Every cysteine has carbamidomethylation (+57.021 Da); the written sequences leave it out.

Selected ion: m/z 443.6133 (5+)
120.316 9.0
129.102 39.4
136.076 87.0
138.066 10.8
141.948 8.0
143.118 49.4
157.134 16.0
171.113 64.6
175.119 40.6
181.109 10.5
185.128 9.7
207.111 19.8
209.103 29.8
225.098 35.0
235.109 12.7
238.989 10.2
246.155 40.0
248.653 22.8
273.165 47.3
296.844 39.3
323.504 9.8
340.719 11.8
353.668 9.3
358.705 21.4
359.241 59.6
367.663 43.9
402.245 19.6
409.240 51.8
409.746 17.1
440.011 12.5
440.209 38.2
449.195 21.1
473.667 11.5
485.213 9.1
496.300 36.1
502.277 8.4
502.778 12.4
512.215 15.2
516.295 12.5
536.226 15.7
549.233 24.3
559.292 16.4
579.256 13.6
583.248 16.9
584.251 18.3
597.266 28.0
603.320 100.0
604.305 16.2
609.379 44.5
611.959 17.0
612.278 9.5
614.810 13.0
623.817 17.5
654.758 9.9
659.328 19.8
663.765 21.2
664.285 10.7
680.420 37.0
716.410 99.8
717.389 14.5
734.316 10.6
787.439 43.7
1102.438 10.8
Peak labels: none made
Ranking: none found

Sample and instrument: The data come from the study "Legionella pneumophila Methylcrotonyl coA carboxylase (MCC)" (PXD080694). Species listed for the study: Legionella pneumophila subsp. pneumophila and Legionella pneumophila subsp. pneumophila str. Philadelphia 1. The sample: strain: Philadelphia 1 (ATCC 33152); extract: StrepXT affinity purification, SDS-PAGE gel band. Digested with trypsin. Instrument = Orbitrap Exploris 240.